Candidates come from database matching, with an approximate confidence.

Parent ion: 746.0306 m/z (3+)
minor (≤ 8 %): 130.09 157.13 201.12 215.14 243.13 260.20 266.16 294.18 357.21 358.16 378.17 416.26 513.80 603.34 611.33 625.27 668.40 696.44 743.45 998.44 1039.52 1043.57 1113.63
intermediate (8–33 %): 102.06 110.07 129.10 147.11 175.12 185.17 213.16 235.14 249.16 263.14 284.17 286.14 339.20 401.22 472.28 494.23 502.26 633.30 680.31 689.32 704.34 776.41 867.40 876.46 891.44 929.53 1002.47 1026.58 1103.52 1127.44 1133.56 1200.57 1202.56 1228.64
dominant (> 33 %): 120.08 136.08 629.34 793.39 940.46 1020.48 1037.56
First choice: KFM(ox)QEIFYIEDFPTFHK
Conf.: 0.99
Other possibilities: none found
PTMs: oxidation on M3
Calculated monoisotopic mass: 2235.0711 Da
Error: -0.5 ppm
Intensity explained: 56%
Bond coverage: 10 of 16
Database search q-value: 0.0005
Protein: Cilia- and flagella-associated protein 36 (Tb10.70.1130, Q38B23)
Protein's organism: Trypanosoma brucei
Order taken from the database: K1-E5, P13-F15
Fragment matches: 147.11 [y1] | 284.17 [y2] | 629.34 [y5] | 776.41 [y6] | 891.44 [y7] | 1020.48 [y8] | 1133.56 [y9] | 680.31 [b5] | 793.39 [b6] | 940.46 [b7] | 1103.52 [b8] | 129.10 [y1-H2O] | 130.09 [y1-NH3] | 266.16 [y2-H2O] | 611.33 [y5-H2O] | 1002.47 [y8-H2O] | 876.46 [b7-CH4SO] | 1039.52 [b8-CH4SO] | 215.14 [internal EI-CO] | 243.13 [internal EI] | 358.16 [internal IED] | 102.06 [imm(E)] | 110.07 [imm(H)] | 120.08 [imm(F)] | 136.08 [imm(Y)]

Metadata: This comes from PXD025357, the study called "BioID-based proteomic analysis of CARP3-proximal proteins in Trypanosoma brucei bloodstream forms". The sample was prepared from Trypanosoma brucei. The study asks which proteins lie close to the flagellar tip protein CARP3, which is needed for social motility and tsetse fly salivary gland colonization in Trypanosoma brucei. Conditions of this sample: material: cells; time: bloodstream form. Enzyme used for proteolysis: trypsin. The peptides were measured on Q Exactive. The software merged each recognised isotope cluster into one peak at charge 1.